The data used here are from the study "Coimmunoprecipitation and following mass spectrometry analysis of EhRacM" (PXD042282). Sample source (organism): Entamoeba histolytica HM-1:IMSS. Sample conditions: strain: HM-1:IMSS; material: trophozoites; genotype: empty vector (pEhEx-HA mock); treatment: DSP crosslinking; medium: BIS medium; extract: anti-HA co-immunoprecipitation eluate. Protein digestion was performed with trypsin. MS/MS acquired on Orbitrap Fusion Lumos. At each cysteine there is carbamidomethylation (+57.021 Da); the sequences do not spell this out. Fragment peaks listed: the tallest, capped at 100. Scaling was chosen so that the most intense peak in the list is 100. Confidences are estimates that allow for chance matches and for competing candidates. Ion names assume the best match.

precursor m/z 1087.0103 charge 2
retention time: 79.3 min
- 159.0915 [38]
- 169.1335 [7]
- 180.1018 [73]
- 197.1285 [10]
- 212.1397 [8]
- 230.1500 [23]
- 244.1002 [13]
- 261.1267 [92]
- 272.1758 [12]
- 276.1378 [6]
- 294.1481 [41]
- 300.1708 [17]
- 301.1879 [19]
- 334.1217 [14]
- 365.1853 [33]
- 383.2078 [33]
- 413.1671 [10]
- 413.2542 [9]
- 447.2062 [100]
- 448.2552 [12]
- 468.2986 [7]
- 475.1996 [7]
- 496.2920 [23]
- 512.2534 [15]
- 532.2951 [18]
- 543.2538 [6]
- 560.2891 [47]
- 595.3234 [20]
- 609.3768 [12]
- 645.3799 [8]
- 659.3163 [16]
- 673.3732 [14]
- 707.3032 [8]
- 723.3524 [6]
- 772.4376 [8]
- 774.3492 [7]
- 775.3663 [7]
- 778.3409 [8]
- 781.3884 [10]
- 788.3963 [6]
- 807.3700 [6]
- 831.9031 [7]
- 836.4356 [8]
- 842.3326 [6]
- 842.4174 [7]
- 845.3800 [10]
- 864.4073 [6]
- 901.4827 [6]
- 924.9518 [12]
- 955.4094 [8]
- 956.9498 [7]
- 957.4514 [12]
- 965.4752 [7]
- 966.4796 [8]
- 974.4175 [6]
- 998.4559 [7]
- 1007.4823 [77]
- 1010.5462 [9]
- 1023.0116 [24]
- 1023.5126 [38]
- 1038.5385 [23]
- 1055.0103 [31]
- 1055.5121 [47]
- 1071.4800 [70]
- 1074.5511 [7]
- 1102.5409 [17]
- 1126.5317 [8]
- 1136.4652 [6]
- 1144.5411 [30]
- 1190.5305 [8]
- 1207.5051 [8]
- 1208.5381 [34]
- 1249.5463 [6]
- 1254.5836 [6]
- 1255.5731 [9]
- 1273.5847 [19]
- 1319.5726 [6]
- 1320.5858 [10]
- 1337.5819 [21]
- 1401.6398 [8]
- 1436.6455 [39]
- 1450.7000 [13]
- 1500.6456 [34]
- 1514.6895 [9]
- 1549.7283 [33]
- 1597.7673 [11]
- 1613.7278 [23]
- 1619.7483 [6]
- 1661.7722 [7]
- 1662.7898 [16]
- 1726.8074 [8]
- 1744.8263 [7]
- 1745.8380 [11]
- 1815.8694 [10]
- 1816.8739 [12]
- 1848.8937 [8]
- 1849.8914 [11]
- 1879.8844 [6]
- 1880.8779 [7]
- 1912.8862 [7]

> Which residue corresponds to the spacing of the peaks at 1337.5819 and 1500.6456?
Observed 163.0637, residue mass 163.0633, matched to tyrosine (Y).

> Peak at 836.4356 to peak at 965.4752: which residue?
Measured gap 129.0396 versus residue mass 129.0426: a match to glutamate (E).

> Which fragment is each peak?
y2 +M[Oxidation]K (294.15) | y3 +A (365.19) | y4 +F (512.25) | y5 +F (659.32) | y6 +D (774.35) | y7 +A (845.38) | y9 +PE (1071.48) | y10 +H (1208.54) | y11 +E (1337.58) | y12 +Y (1500.65) | y13 +L (1613.73) | y13^2 (807.37) | y14 +L (1726.81) | y15 +W (1912.89) | y15^2 (956.95) | b2 +IM[Oxidation] (261.13) | b3 +W (447.21) | b4 +L (560.29) | b5 +L (673.37) | b6 +Y (836.44) | b7 +E (965.48) | b8 +H (1102.54) | b12 (1514.69) | b13 +F (1661.77) | b15 +FA (1879.88) | y2-64 (230.15) | y2-18 (276.14) | y3-64 (301.19) | y4-64 (448.26) | y5-64 (595.32) | y7-64 (781.39) | y9-64 (1007.48) | y10-64 (1144.54) | y10-18 (1190.53) | y11-64 (1273.58) | y11-18 (1319.57) | y12-64 (1436.65) | y13-64 (1549.73) | y13-64^2 (775.37) | y15-64 (1848.89) | y15-64^2 (924.95) | b2-64 (197.13) | b3-64 (383.21) | b4-64 (496.29) | b5-64 (609.38) | b6-64 (772.44) | b7-64 (901.48) | b8-64 (1038.54) | b12-64 (1450.70) | b13-64 (1597.77) | b14-64 (1744.83) | b15-64 (1815.87) | a4 (532.30) | a5 (645.38) | prec-64^2 (1055.01) | WL-28 internal (272.18) | WL internal (300.17) | M[Oxidation]W internal (334.12) | PEAD internal (413.17) | WLL internal (413.25) | LYEH internal (543.25) | PEADFF internal (707.30) | Imm-W (159.09) | y15^2 13C (957.45) | b7 13C (966.48) | prec-64^2 13C (1055.51) | b14-64 13C (1745.84) | b15-64 13C (1816.87) | y15-64 13C (1849.89) | b15 13C (1880.88)

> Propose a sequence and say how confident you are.
1) IM[Oxidation]WLLYEHPEADFFAM[Oxidation]K (confident)

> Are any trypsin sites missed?
No.

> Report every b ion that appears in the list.
b2, b3, b4, b5, b6, b7, b8, b12, b13 and b15.